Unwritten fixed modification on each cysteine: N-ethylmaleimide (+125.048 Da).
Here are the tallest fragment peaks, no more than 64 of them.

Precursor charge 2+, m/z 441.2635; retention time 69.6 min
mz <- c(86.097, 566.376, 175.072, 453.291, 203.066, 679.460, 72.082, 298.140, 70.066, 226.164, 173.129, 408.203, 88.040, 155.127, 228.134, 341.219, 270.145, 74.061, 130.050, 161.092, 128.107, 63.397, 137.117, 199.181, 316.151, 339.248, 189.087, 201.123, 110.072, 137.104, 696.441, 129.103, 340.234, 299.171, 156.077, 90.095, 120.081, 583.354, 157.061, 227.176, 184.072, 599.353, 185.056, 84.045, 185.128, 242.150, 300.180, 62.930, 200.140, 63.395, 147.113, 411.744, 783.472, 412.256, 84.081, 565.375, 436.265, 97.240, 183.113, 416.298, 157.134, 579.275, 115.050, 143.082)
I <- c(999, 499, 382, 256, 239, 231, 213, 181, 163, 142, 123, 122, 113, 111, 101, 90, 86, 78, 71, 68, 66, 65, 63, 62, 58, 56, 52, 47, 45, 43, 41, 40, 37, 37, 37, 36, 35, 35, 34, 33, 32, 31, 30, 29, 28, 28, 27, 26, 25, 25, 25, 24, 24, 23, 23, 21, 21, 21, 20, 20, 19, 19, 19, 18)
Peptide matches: {"DSLINIAK[+8.0142]": "99%"}
PTMs: a heavy SILAC label on K8
Elemental formula: C32[13C]6H68N8[15N]2O13
Explained intensity: 70%
Bond coverage: 6 of 7
Taxon: Drosophila melanogaster
Neutral mass: 880.512 Da
Residues whose order the peaks leave open: D1-S2
What each peak is:
155.127: y1
226.164: y2
339.248: y3
453.291: y4
566.376: y5
679.460: y6
340.234: y6++
203.066: b2
316.151: b3
137.117: y1-H2O
436.265: y4-NH3
185.056: b2-H2O
298.140: b3-H2O
88.040: a1
175.072: a2
157.134: int. IA-CO
173.129: int. SL-CO
183.113: int. SL-H2O
185.128: int. IA
199.181: int. LI-CO
200.140: int. IN-CO
201.123: int. SL
227.176: int. LI
228.134: int. IN
299.171: int. NIA
341.219: int. LIN
412.256: int. INIA
86.097: imm(L/I)

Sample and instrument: This one is from Drosophila melanogaster. Conditions of this sample: strain: S2R+; material: cells; silac mix: Hakai knockdown (heavy) vs lacZ control knockdown (light), forward. Peptides were produced with trypsin as the protease. These are HCD spectra acquired on Q Exactive Plus.